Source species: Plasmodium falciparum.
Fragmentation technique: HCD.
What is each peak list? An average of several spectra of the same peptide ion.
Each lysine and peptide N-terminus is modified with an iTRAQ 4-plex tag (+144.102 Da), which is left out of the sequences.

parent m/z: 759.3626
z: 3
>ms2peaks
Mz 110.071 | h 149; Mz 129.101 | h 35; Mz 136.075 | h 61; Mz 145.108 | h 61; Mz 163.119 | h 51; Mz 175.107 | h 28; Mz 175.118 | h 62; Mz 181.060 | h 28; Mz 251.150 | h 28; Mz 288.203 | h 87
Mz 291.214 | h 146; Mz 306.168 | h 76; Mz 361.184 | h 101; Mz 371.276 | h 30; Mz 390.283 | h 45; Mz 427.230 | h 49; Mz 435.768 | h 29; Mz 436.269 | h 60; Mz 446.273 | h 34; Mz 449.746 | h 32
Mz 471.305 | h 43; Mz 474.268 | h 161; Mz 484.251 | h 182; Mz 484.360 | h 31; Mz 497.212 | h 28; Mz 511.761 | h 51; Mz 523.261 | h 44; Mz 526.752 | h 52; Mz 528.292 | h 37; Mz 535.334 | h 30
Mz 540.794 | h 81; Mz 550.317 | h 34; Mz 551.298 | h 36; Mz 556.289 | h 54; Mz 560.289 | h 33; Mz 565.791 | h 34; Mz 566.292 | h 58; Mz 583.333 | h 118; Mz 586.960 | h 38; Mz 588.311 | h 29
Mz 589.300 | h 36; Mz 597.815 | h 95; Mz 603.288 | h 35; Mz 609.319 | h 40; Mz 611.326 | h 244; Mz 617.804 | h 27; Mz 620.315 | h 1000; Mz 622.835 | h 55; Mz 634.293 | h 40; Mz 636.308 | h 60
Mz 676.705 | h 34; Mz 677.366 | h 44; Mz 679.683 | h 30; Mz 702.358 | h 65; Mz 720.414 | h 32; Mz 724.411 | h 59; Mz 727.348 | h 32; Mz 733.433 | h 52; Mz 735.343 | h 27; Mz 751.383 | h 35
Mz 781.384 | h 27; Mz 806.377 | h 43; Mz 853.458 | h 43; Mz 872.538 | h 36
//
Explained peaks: y1 +R 175.118 | y4 +GQY 523.261 | y5 +P 620.315 | y6 +D 735.343 | y7 +A 806.377 | b2 +SE 361.184 | b3 +L 474.268 | b4 +H 611.326 | b4++ 306.168 | b5 +I 724.411 | b6 +E 853.458 | b6++ 427.230 | b7++ +N 484.251 | b8++ +L 540.794 | b9++ +N 597.815 | y5-NH3 603.288 | b9-NH3++ 589.300 | b11-NH3++ 727.348 | a3 446.273 | a4 583.333 | internal LH 251.150 | immonium H 110.071 | immonium Y 136.075 | whole tag 145.108
Best candidate: SELHIENLNM[+15.9949]EADPGQYR
Conf.: almost certain
Mods: oxidation on M10
Chemical formula: C93[13C]3H150N27[15N]O34S
Matched intensity: 62%
Backbone bonds with an ion: 13 of 17